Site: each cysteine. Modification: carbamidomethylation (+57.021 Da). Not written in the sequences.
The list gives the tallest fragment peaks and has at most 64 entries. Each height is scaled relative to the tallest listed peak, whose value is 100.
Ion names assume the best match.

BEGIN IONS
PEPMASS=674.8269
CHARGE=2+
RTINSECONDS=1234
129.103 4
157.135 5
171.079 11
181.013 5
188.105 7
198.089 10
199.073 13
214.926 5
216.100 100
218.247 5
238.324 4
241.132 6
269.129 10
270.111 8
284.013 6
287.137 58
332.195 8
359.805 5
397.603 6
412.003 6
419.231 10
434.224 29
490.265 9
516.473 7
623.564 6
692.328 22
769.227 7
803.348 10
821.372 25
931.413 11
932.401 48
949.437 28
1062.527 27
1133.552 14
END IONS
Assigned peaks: [(216.100, "b2"), (287.137, "b3"), (932.401, "y9-NH3"), (949.437, "y9"), (1062.527, "y10"), (821.372, "y8"), (692.328, "y7"), (1133.552, "y11"), (199.073, "b2-NH3"), (931.413, "y9-H2O"), (198.089, "b2-H2O"), (269.129, "b3-H2O"), (419.231, "y4"), (803.348, "y8-H2O"), (490.265, "y5"), (270.111, "b3-NH3"), (332.195, "y3"), (188.105, "a2"), (129.103, "y1-H2O")]
Proposed peptides:
1. NTAIQESDASQGK (99%)
Modifications: none | Elemental formula: C53H89N17O24 | Calculated mass: 1347.6266 Da | Mass error: +9.3 ppm | Matched intensity: 79% | From protein: Protein SHQ1 homolog (SHQ1, Q6PI26) | Position in protein: 512-524 | Organism: Homo sapiens | Measured neutral mass: 1347.639 Da | Order not fixed by the main ion series: N1-T2, S7-D8, Q11-K13

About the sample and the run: Sample species: Homo sapiens. Protein cleavage by trypsin. Fragmentation = HCD.